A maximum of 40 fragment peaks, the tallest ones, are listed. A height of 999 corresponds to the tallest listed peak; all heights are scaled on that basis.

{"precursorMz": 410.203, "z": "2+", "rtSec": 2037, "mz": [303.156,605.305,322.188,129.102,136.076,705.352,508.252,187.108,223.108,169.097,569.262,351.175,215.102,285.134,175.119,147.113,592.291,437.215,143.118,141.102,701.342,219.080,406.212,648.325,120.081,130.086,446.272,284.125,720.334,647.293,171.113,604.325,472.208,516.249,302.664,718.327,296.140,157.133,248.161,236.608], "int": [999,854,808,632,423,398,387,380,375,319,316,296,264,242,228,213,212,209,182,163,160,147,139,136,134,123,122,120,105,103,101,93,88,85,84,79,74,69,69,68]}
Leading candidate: VDPAN[Deamidated]FR
Assignment confidence: 0.99
Modifications: deamidation on N5; Calculated mass: 818.3923 Da; Share of listed intensity explained: 50%; Protein: Globin domain-containing protein (LOC127357144, A0A8P4KR17); Residues: 109-115; Order taken from the database: none
Fragment matches: Imm-F 120.081, int. PA-CO 141.102, int. PA 169.097, y1 175.119, a2 187.108, b2 215.102, int. DPA 284.125, y5++ 303.156, y2 322.188, y3 437.215, y4 508.252, y5 605.305, y6 720.334

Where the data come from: Source species: Dicentrarchus labrax. Sample conditions: material: blood serum. Cleavage enzyme: trypsin. Run on Orbitrap Exploris 480.